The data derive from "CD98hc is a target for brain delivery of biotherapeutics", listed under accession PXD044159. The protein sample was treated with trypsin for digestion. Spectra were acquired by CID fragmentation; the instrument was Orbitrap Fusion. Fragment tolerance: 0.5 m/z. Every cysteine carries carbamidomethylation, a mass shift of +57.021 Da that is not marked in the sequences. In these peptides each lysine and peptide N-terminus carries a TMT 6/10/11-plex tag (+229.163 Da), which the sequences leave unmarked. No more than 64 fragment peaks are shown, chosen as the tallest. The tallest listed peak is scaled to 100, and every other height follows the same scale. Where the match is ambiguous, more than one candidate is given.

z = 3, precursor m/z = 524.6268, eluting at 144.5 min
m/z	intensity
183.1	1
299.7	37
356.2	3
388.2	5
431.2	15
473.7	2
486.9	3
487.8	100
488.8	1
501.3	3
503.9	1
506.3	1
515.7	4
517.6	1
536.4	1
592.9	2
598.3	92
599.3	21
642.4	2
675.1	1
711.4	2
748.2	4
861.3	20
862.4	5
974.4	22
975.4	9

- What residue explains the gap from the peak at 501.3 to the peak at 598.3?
  The gap amounts to 97.0; the matching residue is proline (P) at residue mass 97.1.

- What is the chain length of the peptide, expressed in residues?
  Number of residues: 11.

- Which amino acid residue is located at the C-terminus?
  Residue: arginine (R).

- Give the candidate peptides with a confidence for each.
  EMEELIPLVNR
Estimated confidence: very strong
Alternatives: nothing close

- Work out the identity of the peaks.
  487.8 b6++, 598.3 y5, 299.7 y5++, 974.4 b6, 599.3 y5 iso1, 861.3 b5, 431.2 b5++, 975.4 b6 iso1, 862.4 b5 iso1, 388.2 y3, 748.2 b4, 501.3 y4, 356.2 y6++, 711.4 y6, 642.4 b9++, 592.9 b8++

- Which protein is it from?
  Dynamin-3 (DNM3, Q9UQ16), residues 5 to 15.

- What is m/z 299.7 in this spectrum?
  m/z 299.7 is y5++: the last 5 residues (PLVNR), charge 2+.

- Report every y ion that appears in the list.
  y3, y4, y5 and y6.